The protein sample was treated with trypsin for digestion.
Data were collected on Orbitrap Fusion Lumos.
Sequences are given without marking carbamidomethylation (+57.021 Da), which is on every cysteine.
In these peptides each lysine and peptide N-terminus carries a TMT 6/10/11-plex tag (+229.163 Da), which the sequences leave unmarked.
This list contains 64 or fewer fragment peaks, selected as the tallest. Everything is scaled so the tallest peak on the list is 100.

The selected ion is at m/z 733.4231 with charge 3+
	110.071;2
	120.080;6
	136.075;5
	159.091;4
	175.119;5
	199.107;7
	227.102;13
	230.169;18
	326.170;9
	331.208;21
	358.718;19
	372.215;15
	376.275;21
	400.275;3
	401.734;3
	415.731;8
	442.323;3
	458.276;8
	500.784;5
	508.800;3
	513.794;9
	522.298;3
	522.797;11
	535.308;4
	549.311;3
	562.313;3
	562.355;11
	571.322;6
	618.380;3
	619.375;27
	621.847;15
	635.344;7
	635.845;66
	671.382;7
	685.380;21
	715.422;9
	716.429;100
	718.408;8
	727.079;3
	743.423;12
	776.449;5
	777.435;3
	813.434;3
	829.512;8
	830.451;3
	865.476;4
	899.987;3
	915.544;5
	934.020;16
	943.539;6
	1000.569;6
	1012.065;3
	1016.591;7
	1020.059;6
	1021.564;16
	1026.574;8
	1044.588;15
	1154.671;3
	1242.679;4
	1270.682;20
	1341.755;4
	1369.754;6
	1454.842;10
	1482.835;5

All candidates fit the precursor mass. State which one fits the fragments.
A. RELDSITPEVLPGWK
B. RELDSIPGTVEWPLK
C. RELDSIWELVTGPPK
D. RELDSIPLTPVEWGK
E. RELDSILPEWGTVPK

Selected: A, RELDSITPEVLPGWK. b and y ions matched in the spectrum: 20 for A, 7 for B, 6 for C, 7 for D and 6 for E.

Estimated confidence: confident
Fragment annotation: 716.429 [y4]; 635.845 [b9 2+]; 619.375 [y3]; 376.275 [y1]; 685.380 [b10 2+]; 1270.682 [b9]; 358.718 [y4 2+]; 230.169 [cleaved tag]; 1044.588 [b7]; 372.215 [b4 2+]; 227.102 [internal PE]; 743.423 [b4]; 522.797 [b7 2+]; 562.355 [y2]; 1454.842 [a11]; 513.794 [b7-H2O 2+]; 326.170 [internal PEV]; 415.731 [b5 2+]; 829.512 [y5]; 1026.574 [b7-H2O]; 1016.591 [a7]; 199.107 [internal TP]; 571.322 [b8 2+]; 943.539 [b6]; 1369.754 [b10]; 915.544 [a6]; 1482.835 [b11]; 1242.679 [a9]; 1341.755 [a10]; 159.091 [imm. W]; 813.434 [b5-NH3]; 830.451 [b5]; 1154.671 [y8]; 562.313 [b8-H2O 2+]